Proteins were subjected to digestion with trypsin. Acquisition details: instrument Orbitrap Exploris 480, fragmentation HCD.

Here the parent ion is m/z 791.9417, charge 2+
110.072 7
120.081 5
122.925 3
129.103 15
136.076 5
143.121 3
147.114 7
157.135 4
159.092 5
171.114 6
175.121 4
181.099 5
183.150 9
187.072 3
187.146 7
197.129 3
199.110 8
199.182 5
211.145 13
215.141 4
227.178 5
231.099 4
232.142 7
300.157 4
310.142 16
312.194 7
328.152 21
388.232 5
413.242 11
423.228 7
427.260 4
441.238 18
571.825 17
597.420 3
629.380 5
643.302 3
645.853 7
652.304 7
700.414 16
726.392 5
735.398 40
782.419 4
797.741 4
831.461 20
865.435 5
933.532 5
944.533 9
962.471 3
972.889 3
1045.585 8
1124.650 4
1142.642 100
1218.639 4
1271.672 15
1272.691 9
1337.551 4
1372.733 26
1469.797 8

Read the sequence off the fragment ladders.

The precursor ion (m/z 791.9417, charge 2+) has a neutral mass of 1581.869 Da.

From a start of water plus a proton (19.018), the y ions read from the C-terminal end:
y1 175.121: +156.103 = R
y2 232.142: +57.021 = G
y? 388.232: +156.090 = perhaps R, or G + V (order unknown)
y? 629.380: +241.148 = perhaps L/I + Q (order unknown)
y? 700.414: +71.034 = A
y? 831.461: +131.047 = M
y? 944.533: +113.072 = L/I
y? 1045.585: +101.052 = T
y? 1142.642: +97.057 = P
y? 1271.672: +129.030 = E
y? 1372.733: +101.061 = T
y? 1469.797: +97.064 = P
From the last y ion to the whole peptide (MH+): 113.08 = L/I

b ladder, starting at 1.007 for a proton, read from the N-terminus:
b2 211.145: +210.138 = perhaps L/I + P (order unknown)
b3 312.194: +101.049 = T
b4 441.238: +129.044 = E

These singly charged ions give only part of the sequence: LPTEPTLMA(241.148 Da)(156.090 Da)GR. Each L may be isoleucine.

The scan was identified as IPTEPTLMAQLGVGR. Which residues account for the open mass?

241.148 Da is QL, whose residues add up to 241.143.
156.090 Da is GV, whose residues add up to 156.090.
Peptide mass: 1581.855 Da (calculated).

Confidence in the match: 99%
Interpreted peaks:
  171.11 internal-LG
  175.12 y1
  181.10 internal-PT-H2O
  183.15 a2
  187.15 internal-TL-CO
  197.13 internal-TL-H2O
  199.11 internal-PT
  211.15 b2
  215.14 internal-TL
  231.10 internal-TE
  232.14 y2
  310.14 internal-PTE-H2O
  312.19 b3
  328.15 internal-PTE
  388.23 y4
  413.24 a4
  423.23 b4-H2O
  441.24 b4
  571.83 y11++
  629.38 y6
  700.41 y7
  726.39 y14-H2O++
  735.40 y14++
  831.46 y8
  944.53 y9
  1045.59 y10
  1142.64 y11
  1271.67 y12
  1372.73 y13
  1469.80 y14